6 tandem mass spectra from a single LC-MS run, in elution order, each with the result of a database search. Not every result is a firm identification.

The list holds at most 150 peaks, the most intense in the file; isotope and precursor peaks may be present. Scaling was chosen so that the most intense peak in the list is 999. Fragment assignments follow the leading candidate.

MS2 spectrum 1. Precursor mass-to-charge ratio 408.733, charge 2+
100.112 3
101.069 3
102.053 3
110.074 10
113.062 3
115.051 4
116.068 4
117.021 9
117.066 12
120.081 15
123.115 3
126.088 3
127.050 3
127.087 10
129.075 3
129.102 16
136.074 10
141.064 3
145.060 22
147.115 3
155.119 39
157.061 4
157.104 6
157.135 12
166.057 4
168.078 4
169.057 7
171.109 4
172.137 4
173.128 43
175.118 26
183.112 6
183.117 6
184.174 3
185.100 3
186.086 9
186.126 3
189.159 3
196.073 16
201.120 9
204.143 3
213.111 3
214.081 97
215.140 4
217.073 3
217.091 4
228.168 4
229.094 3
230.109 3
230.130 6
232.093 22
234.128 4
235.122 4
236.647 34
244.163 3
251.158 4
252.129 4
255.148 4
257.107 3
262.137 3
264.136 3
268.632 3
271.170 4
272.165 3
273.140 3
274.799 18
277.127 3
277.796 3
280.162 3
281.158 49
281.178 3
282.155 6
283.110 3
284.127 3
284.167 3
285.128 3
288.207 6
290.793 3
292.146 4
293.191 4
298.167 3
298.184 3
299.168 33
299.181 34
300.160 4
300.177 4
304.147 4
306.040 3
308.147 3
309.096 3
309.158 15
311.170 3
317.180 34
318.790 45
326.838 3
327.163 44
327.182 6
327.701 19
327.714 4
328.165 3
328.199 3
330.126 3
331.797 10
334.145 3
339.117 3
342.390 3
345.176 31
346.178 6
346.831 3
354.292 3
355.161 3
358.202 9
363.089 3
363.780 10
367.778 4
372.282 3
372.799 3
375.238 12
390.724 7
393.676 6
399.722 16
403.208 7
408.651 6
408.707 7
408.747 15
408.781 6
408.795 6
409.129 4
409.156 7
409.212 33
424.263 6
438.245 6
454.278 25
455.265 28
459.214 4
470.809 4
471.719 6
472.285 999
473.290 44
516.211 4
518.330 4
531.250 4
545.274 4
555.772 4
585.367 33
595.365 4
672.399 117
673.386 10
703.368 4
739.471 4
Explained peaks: 175.118 y1 +R; 288.207 y2 +L; 375.238 y3 +S; 472.285 y4 +P; 236.647 y4^2+; 585.367 y5 +I; 293.191 y5^2+; 672.399 y6 +S; 145.060 b2 +GS; 232.093 b3 +S; 345.176 b4 +I; 271.170 y2-NH3; 358.202 y3-NH3; 454.278 y4-H2O; 455.265 y4-NH3; 327.701 y6-H2O^2+; 127.050 b2-H2O; 214.081 b3-H2O; 327.163 b4-H2O; 117.066 a2; 317.180 a4; 399.722 parent-H2O^2+; 328.199 y6-H2O^2+ iso1; 346.178 b4 iso1; 473.290 y4 iso1
What it could be:
1) GSSIPSLR: fairly confident
Elemental formula: C34H61N11O12
Intensity explained: 65%

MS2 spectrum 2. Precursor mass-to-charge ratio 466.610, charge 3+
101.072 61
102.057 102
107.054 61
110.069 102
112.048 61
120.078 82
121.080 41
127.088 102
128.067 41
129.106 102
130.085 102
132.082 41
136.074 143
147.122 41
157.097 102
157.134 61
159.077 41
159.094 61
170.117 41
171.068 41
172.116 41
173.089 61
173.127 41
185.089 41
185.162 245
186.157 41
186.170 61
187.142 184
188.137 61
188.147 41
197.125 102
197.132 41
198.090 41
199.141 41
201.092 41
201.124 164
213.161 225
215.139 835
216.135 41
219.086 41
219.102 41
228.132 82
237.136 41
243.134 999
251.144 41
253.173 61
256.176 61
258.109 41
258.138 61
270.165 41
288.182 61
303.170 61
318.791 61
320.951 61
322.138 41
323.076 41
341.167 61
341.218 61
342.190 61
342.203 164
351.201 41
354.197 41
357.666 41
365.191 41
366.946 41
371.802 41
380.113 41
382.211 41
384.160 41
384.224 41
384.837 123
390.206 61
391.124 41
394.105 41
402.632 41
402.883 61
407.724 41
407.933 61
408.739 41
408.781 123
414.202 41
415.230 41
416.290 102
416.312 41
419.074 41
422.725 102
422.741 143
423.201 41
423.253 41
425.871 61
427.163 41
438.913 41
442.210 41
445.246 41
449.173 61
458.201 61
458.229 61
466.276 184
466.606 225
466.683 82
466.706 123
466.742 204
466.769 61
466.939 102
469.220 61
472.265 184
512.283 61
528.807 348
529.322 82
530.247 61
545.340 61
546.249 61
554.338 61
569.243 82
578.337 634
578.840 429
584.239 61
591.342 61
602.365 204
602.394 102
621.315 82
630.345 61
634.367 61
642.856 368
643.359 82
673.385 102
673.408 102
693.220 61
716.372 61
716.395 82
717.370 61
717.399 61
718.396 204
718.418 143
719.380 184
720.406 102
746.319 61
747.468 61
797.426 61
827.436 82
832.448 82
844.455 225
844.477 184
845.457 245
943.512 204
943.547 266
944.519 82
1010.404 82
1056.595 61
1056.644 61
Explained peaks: 416.290 y3 +IRK; 545.340 y4 +E; 602.365 y5 +G; 673.408 y6 +A; 844.455 y8 +GN; 422.741 y8^2+; 943.547 y9 +V; 472.265 y9^2+; 1056.595 y10 +L; 528.807 y10^2+; 578.337 y11^2+ +V; 642.856 y12^2+ +E; 243.134 b2 +IE; 342.203 b3 +V; 130.085 y1-NH3; 827.436 y8-NH3; 215.139 a2; 466.606 parent^3+; 157.097 int(VG); 185.162 int(VL-CO); 213.161 int(VL); 258.109 int(AGE); 384.224 int(LVGN); 578.840 y11^2+ iso1; 643.359 y12^2+ iso1
What it could be:
1) IEVLVGNAGEIRK: fairly confident
Elemental formula: C61H108N18O19
Intensity explained: 41%

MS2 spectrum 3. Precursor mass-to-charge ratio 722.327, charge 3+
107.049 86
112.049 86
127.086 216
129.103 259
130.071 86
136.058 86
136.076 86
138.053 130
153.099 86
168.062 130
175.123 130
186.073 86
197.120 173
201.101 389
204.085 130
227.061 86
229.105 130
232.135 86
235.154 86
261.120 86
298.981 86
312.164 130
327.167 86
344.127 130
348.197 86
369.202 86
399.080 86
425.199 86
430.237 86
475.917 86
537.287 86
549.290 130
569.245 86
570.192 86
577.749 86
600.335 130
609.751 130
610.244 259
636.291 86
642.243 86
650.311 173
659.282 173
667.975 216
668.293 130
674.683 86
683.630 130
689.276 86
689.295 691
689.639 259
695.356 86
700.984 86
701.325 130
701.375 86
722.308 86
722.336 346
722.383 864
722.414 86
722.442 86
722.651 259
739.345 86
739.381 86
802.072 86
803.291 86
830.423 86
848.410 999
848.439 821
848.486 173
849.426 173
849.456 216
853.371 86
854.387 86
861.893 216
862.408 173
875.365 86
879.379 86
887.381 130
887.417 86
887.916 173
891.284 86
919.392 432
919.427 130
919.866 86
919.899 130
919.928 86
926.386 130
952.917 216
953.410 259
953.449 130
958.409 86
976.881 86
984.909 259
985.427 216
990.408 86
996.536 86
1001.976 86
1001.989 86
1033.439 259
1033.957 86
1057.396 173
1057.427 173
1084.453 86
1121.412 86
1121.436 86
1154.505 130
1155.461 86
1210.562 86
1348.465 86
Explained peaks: 848.439 y8; 739.345 y13^2+; 861.893 y15^2+ +NM; 919.392 y16^2+ +D; 984.909 y17^2+ +M; 1033.439 y18^2+ +P; 689.295 y18^3+; 659.282 b11^2+; 312.164 y3-NH3; 830.423 y8-H2O; 853.371 y15-NH3^2+; 952.917 y17-CH4SO^2+; 958.409 b17-H2O^2+; 136.076 Y immonium; 919.899 y16^2+ iso1; 953.410 y17-CH4SO^2+ iso1
What it could be:
1) VPMDNMNM[Oxidation]RPDPTTGYPGR: fairly confident
2) VPMDNM[Oxidation]NMRPDPTTGYPGR: doubtful
Elemental formula: C89H141N27O30S3
Intensity explained: 24%

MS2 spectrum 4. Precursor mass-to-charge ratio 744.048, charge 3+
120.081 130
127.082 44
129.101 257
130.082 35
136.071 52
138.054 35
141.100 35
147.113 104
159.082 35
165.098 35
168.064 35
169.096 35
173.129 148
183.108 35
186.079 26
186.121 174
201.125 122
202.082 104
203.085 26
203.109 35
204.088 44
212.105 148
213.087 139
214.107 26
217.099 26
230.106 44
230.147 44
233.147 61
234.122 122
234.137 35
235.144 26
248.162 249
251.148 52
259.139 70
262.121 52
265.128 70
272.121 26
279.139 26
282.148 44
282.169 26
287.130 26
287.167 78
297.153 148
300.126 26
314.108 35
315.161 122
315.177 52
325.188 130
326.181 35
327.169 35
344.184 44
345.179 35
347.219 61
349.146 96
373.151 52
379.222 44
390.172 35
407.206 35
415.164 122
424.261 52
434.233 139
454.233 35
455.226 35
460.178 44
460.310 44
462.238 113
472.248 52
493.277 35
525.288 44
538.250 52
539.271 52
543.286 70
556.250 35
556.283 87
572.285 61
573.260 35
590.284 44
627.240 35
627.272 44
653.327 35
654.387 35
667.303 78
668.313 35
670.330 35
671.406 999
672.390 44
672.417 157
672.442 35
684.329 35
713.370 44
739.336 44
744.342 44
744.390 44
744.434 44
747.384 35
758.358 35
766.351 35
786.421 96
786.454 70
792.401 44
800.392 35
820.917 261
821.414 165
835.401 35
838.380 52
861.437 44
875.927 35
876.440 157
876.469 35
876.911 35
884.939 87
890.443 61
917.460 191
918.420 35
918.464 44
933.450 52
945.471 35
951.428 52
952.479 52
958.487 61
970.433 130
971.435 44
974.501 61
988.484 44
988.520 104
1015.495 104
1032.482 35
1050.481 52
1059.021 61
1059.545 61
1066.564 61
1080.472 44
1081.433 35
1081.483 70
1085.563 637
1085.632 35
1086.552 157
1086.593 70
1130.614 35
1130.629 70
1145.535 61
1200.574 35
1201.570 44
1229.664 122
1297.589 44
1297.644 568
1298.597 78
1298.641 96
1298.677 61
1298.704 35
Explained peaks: 147.113 y1 +K; 248.162 y2 +T; 460.310 y4 +LV; 671.406 y6 +PN; 786.421 y7 +D; 917.460 y8 +M; 988.520 y9 +A; 1085.563 y10 +P; 543.286 y10^2+; 1200.574 y11 +D; 1297.644 y12 +P; 713.370 y13^2+ +K; 792.401 y15^2+ +TG; 820.917 y16^2+ +G; 884.939 y17^2+ +Q; 958.487 y18^2+ +F; 1015.495 y19^2+ +N; 1059.021 y20^2+ +S; 201.125 b2 +LS; 315.161 b3 +N; 462.238 b4 +F; 590.284 b5 +Q; 1145.535 b11; 129.101 y1-H2O; 230.147 y2-H2O; 654.387 y6-NH3; 875.927 y17-H2O^2+; 876.440 y17-NH3^2+; 297.153 b3-H2O; 572.285 b5-H2O; 573.260 b5-NH3; 876.911 b17-H2O^2+; 933.450 b18-H2O^2+; 173.129 a2; 287.167 a3; 169.096 int(PA); 202.082 int(SN); 203.085 int(AM); 213.087 int(PD); 325.188 int(PNL); 415.164 int(DPAM); 627.240 int(PDPAMD); 120.081 F immonium; 821.414 y16^2+ iso1; 918.464 y8 iso1; 1201.570 y11 iso1; 1298.641 y12 iso1
What it could be:
1) LSNFQGTGKPDPAMDPNLVTK: confident
Elemental formula: C97H156N26O32S
Intensity explained: 54%

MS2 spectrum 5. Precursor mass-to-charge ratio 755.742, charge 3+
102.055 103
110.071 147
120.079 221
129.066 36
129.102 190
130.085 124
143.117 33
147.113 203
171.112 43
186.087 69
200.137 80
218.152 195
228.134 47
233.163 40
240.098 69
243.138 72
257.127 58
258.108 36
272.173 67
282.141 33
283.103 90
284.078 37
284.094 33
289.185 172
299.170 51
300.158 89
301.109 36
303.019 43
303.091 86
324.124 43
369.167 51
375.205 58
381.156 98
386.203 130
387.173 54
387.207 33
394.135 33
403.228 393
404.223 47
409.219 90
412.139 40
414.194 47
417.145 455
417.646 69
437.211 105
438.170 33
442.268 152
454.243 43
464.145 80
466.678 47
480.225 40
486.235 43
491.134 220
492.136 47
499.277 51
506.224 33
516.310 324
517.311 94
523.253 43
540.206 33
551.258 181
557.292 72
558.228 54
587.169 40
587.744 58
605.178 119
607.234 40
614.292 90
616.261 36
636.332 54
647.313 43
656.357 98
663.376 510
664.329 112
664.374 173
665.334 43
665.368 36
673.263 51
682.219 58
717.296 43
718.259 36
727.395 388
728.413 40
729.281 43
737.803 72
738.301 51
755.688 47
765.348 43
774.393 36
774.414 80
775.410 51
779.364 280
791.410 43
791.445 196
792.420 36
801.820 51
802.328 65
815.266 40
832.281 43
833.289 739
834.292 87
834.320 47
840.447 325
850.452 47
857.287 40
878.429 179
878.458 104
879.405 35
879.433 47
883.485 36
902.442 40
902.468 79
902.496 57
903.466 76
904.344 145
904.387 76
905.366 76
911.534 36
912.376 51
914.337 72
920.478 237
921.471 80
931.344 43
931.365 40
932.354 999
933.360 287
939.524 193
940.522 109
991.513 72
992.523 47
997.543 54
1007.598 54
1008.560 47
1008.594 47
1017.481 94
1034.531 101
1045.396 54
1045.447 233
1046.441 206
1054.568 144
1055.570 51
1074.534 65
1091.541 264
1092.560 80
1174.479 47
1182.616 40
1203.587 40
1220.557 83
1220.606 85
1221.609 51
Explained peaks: 272.173 y2 +PR; 997.543 y11; 499.277 y11^2+; 1054.568 y12 +G; 1182.616 y14 +GA; 614.292 b5; 840.447 b7 +LI; 939.524 b8 +V; 1008.560 b9-H2O; 911.534 a8; 940.522 b8 iso1; 1055.570 y12 iso1
What it could be:
1) RNIDDLIVSGGAGGGGVAVDAVPR: leaning

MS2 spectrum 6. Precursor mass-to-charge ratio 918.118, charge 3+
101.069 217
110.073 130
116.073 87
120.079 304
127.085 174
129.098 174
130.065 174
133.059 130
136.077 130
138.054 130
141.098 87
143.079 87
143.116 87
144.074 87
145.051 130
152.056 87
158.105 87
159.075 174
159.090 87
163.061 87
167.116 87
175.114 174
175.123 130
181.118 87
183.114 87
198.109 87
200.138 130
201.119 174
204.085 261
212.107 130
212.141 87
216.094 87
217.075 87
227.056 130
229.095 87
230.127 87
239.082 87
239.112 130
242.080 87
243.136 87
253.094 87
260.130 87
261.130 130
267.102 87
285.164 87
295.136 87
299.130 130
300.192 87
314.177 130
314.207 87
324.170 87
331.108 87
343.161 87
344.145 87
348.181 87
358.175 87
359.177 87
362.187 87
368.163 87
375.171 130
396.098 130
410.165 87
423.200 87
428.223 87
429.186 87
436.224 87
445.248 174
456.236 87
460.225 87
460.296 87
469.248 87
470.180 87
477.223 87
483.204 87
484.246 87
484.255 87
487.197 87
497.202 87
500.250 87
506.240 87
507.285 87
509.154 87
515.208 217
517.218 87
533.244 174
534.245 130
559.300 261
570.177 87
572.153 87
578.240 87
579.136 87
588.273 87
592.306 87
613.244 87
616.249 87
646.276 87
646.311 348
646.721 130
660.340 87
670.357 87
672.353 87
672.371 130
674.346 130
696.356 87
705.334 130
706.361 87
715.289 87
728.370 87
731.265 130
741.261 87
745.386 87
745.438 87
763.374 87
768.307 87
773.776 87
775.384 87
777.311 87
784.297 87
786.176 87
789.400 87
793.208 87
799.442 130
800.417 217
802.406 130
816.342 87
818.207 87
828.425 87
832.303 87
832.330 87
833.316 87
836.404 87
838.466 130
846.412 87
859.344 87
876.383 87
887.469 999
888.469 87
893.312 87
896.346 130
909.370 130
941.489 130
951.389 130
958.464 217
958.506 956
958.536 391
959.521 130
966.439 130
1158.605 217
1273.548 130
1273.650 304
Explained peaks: 445.248 y4; 559.300 y5 +N; 672.371 y6 +L; 887.469 y8 +SQ; 958.506 y9 +A; 1158.605 y11 +TV; 1273.650 y12 +D; 159.075 b2 +SA; 314.177 y3-NH3; 428.223 y4-NH3; 941.489 y9-NH3; 299.130 b4-H2O; 533.244 b6-H2O; 646.311 b7-H2O; 745.386 b8-H2O; 314.207 int(LVT); 487.197 int(PM[Oxidation]NQ); 731.265 int(PM[Oxidation]NQED); 120.079 F immonium; 888.469 y8 iso1
What it could be:
1) SATGSFLVTPM[Oxidation]NQEDTVASQLNNGVR: fairly confident
Elemental formula: C114H186N34O43S
Intensity explained: 26%

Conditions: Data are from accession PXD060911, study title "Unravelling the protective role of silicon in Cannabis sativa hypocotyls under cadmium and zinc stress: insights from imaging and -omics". Origin (species): Cannabis sativa. The study asks how cadmium and zinc stress affect bast fibre formation in young hemp hypocotyls, and whether silicon protects against them. Plants were grown as control, silicon alone, cadmium, cadmium plus silicon, zinc, and zinc plus silicon, with 4 biological replicates each. Hypocotyl cell wall proteins were extracted in fractions and analysed by proteomics alongside microscopy. About 50 mg hypocotyl lysed (PreOmics iST), homogenized, sequentially extracted into 3 cell wall protein fractions, Bradford quantified, 50 µg digested (iST); nanoLC (Eksigent NanoLC-425) coupled to TripleTOF 6600+. The sample: material: hypocotyl; treatment: cadmium + silicon. The enzyme used for digestion was trypsin. Fragmentation: CID; instrument: TripleTOF 6600.